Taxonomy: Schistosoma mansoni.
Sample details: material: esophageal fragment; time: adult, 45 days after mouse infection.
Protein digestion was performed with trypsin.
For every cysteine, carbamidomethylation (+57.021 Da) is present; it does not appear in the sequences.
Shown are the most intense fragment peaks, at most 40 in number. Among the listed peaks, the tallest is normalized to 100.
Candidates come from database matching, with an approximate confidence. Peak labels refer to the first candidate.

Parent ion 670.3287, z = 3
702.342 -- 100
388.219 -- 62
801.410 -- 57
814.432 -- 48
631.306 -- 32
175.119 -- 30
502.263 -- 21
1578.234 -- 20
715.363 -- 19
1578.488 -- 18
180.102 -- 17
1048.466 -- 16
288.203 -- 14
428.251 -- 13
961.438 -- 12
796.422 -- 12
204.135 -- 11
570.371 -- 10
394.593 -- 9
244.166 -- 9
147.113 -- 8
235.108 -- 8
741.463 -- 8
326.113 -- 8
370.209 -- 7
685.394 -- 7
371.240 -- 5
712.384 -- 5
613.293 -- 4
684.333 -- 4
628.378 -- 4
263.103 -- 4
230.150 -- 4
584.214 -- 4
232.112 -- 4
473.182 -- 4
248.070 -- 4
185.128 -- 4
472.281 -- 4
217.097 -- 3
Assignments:
ion	m/z
y_1 +K	147.113
y_2 +G	204.135
y_4 +PS	388.219
y_5 +N	502.263
y_6 +E	631.306
y_7 +A	702.342
y_8 +V	801.410
y_9 +C	961.438
y_10 +S	1048.466
b_2 +TK	230.150
b_4 +LE	472.281
b_7 +DAG	715.363
b_8 +V	814.432
y_4-H2O	370.209
y_6-H2O	613.293
y_7-H2O	684.333
b_8-H2O	796.422
FS-H2O internal	217.097
FS internal	235.108
SC internal	248.070
Best candidate: TKLEDAGVFSCVAENPSGK (99%)
Modified residues: only the fixed ones; Chemical formula: C85H137N23O31S; Monoisotopic mass: 2007.9572 Da; Intensity explained: 69%; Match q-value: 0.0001; Protein: Titin (A0A5K4F423); Residues: 3142-3160; Taxon: Schistosoma mansoni